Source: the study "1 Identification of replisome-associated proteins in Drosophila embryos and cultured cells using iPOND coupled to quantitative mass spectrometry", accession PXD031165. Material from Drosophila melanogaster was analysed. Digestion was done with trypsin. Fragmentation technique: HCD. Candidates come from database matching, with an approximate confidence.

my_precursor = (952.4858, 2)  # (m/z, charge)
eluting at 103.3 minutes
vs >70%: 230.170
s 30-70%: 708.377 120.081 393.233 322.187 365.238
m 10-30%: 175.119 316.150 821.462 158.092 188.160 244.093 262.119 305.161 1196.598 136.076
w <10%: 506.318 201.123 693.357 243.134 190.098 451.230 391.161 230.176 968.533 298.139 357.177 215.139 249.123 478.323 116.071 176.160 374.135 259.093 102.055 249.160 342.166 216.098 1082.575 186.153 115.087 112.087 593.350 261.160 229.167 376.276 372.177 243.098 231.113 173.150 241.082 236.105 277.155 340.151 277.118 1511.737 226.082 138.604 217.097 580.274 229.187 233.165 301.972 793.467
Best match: [+229.1629]-YISDIFNELEEFR
Match confidence: high, 99%
Calculated mass: 1902.9566 Da
Matched intensity: 84%
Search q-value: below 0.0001
Protein's organism: Drosophila melanogaster
Order not fixed by the main ion series: none
Annotated peaks: 102.055: Imm-E, 112.087: Imm-R-NH3, 120.081: Imm-F, 136.076: Imm-Y, 158.092: y1-NH3, 175.119: y1, 201.123: int IS, 215.139: int EL-CO, 216.098: int NE-CO, 226.082: int NE-H2O, 230.170: cleaved tag, 233.165: int IF-CO, 241.082: int EE-H2O, 243.134: int EL, 244.093: int NE, 249.123: int EF-CO, 259.093: int EE, 261.160: int IF, 262.119: int FN, 277.118: int EF, 298.139: int ISD-H2O, 305.161: y2-NH3, 316.150: int ISD, 322.187: y2, 357.177: int NEL, 365.238: a1, 372.177: int ELE, 391.161: int FNE, 393.233: b1, 451.230: y3, 478.323: a2, 506.318: b2, 580.274: y4, 593.350: b3, 693.357: y5, 708.377: b4, 793.467: a5, 821.462: b5, 968.533: b6, 1082.575: b7, 1196.598: y9, 1511.737: y12